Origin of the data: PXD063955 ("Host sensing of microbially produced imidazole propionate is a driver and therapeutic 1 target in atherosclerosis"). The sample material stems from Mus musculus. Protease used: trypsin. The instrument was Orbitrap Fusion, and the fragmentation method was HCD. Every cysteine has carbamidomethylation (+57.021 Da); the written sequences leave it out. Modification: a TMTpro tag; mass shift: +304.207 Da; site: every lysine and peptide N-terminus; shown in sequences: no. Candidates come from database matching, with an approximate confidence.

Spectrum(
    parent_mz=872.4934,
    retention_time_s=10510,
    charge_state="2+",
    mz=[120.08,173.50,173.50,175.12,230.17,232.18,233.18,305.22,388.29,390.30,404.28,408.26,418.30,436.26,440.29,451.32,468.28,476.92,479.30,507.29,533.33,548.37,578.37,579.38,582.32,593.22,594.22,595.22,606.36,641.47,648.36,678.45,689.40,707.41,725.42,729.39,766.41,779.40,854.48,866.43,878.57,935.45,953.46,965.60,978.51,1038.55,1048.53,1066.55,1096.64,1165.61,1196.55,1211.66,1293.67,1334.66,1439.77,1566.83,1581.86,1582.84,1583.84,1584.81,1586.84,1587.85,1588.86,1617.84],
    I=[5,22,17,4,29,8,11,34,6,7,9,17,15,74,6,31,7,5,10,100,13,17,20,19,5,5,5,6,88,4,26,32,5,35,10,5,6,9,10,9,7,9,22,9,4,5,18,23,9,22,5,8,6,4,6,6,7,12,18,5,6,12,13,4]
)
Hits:
* LDDMSSIVQK: near certain, 99%
Molecular formula: C63[13C]14H132N14[15N]4O24S | Monoisotopic mass: 1742.9734 Da | Precursor error: -0.6 ppm | Matched intensity: 34% | Bond coverage: 9 of 9 | Protein match: Nuclear RNA export factor 1 (Nxf1, Q99JX7) | Taxon: Mus musculus | Order not shown by the fragments: none
Explained peaks: cleaved tag = 305.22 | a1 = 390.30 | b1 = 418.30 | y1 = 451.32 | b2 = 533.33 | y2 = 579.38 | b3 = 648.36 | y3 = 678.45 | b4 = 779.40 | b5 = 866.43 | y5 = 878.57 | b6-H2O = 935.45 | b6 = 953.46 | y6 = 965.60 | a7 = 1038.55 | b7-H2O = 1048.53 | b7 = 1066.55 | y7 = 1096.64 | b8 = 1165.61 | y8 = 1211.66 | b9 = 1293.67